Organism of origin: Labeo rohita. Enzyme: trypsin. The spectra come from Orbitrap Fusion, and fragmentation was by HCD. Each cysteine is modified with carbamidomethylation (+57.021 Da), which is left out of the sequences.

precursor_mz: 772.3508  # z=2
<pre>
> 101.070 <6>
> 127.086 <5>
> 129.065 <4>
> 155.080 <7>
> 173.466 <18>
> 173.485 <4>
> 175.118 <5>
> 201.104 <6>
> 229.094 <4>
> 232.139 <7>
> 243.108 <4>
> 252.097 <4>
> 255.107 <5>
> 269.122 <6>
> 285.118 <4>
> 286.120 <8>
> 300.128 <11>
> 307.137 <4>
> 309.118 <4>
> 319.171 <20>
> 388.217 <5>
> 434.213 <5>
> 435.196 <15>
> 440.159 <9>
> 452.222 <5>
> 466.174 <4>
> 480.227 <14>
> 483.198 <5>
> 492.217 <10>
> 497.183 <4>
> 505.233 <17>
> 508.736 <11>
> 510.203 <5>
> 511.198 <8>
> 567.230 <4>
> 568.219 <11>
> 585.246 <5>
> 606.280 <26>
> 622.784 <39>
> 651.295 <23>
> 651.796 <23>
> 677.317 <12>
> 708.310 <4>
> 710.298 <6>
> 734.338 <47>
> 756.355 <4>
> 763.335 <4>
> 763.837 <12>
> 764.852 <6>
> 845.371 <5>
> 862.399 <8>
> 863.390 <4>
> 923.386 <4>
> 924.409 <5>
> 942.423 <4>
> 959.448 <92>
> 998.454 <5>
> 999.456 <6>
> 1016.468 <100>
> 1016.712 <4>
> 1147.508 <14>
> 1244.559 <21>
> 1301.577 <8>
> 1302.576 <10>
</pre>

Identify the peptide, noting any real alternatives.
GANGPMGPQGATGESGR - firm, 99%

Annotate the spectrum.
y(11) = 1016.468 | y(10) = 959.448 | y(8) = 734.338 | y(13)++ = 622.784 | y(6) = 606.280 | y(14)++ isotope = 651.796 | y(14)++ = 651.295 | y(13) = 1244.559 | y(3) = 319.171 | y(5) = 505.233 | y(12) = 1147.508 | y(10)++ = 480.227 | precursor-NH3++ = 763.837 | y(7) = 677.317 | b(4) = 300.128 | b(7)-NH3 = 568.219 | y(11)++ = 508.736 | y(14) isotope = 1302.576 | GPM internal = 286.120 | b(6)-NH3 = 511.198 | y(14) = 1301.577 | y(9) = 862.399 | y(2) = 232.139 | GP internal = 155.080 | y(11)-H2O isotope = 999.456 | NGP internal = 269.122 | a(2) = 101.070 | y(9)-NH3 = 845.371 | y(1) = 175.118 | y(11)-H2O = 998.454 | GP-CO internal = 127.086 | b(7) = 585.246 | b(7)-H2O = 567.230 | b(2) = 129.065 | precursor-H2O++ = 763.335 | b(3) = 243.108 | y(15)++ = 708.310 | y(10)-NH3 = 942.423

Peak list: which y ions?
y1, y2, y3, y5, y6, y7, y8, y9, y10, y11, y12, y13, y14 and y15.

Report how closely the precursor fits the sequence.
The deviation from the calculated m/z of 772.3495 is +1.6 ppm.

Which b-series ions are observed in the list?
b2, b3, b4 and b7.

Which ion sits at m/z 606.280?
m/z 606.280 represents y(6), namely the last 6 residues (TGESGR), charge 1+.